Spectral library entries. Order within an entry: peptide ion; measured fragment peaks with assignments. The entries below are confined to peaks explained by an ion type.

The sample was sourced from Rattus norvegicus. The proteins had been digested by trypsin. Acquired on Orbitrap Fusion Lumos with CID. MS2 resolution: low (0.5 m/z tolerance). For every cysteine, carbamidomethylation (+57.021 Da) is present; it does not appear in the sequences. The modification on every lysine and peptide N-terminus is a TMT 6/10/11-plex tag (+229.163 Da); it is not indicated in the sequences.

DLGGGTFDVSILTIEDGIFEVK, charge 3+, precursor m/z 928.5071
376.23: 49 "y1"
475.37: 33 "y2"
604.28: 19 "y3"
744.44: 32 "b13-H2O++"
751.53: 50 "y4"
752.48: 10 "y4 iso1"
753.43: 10 "b13++"
801.00: 56 "b14-H2O++"
864.63: 10 "y5"
874.56: 15 "b15++"
877.65: 11 "b7"
903.55: 15 "y6-H2O"
951.61: 18 "b17-H2O++"
960.47: 36 "b17++"
992.33: 10 "b8"
1017.19: 100 "b18++"
1036.64: 13 "y7"
1090.67: 25 "b19++"
1091.53: 48 "b9"
1092.49: 13 "b9 iso1"
1165.63: 19 "y8"
1204.78: 94 "b21++"
1291.78: 20 "b11"
1404.77: 21 "b12"
1405.77: 11 "b12 iso1"
1505.98: 11 "b13"
1619.03: 18 "b14"
Confidence in the match: 99%

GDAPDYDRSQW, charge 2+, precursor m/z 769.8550
287.24: 6 "b1"
402.23: 94 "b2"
403.23: 24 "b2 iso1"
445.19: 4 "a3"
473.22: 23 "b3"
474.26: 8 "b3 iso1"
560.45: 27 "b8++ or y9-H2O++"
576.28: 52 "y4"
577.29: 23 "y4 iso1"
668.13: 39 "b10++"
685.34: 100 "b5"
686.34: 56 "b5 iso1"
848.47: 5 "b6"
854.38: 79 "y6"
952.37: 5 "y7-NH3"
963.41: 44 "b7"
1066.46: 15 "y8"
1137.53: 44 "y9"
Confidence in the match: 99%